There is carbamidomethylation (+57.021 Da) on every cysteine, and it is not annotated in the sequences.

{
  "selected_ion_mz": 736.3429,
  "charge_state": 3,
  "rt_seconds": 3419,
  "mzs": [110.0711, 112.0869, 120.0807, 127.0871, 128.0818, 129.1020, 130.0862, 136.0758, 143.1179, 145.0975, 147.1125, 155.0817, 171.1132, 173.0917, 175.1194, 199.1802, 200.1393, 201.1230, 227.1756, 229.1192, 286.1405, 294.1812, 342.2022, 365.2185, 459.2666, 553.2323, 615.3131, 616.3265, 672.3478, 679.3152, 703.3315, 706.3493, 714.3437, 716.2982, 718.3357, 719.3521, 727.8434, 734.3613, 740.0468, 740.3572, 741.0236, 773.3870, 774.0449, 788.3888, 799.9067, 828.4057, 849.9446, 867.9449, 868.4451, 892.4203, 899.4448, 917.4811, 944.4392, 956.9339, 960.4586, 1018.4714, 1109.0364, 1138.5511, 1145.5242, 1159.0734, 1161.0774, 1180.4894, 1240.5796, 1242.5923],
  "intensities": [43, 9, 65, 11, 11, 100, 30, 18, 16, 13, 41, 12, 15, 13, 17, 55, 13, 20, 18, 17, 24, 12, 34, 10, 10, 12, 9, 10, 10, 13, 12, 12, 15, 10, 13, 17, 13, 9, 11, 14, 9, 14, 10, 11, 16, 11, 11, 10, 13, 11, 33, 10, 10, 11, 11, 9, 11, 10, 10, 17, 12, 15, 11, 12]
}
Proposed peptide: TADHQYMEGFKYELEAFK (prob. 0.99)
Mods: none | Formula: C101H143N23O31S | Explained intensity: 42% | Bond coverage: 10 of 17 | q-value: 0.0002 | Source protein: Hsp90 co-chaperone Cdc37 (Cdc37, Q61081) | Taxon: Mus musculus
Labelled peaks: Imm-H (110.07), Imm-F (120.08), y1-H2O (129.10), y1-NH3 (130.09), Imm-Y (136.08), a2 (145.10), y1 (147.11), b2-H2O (155.08), b2 (173.09), y2 (294.18), y3 (365.22), b5 (553.23), y10 2+ (616.33), b6 (716.30), y6-NH3 (719.35), y7 (899.44), y15 2+ (960.46), b10 (1180.49)

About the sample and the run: Species in the dataset: Homo sapiens and Mus musculus. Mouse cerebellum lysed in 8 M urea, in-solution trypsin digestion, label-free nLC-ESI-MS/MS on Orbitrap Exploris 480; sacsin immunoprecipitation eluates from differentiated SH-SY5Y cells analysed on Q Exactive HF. The sample: strain: C57BL/6; material: cerebellum; genotype: wild type; extract: whole tissue lysate (8 M urea); method: Orbitrap Exploris 480. Cleavage enzyme: trypsin. The peptide ions were fragmented by HCD.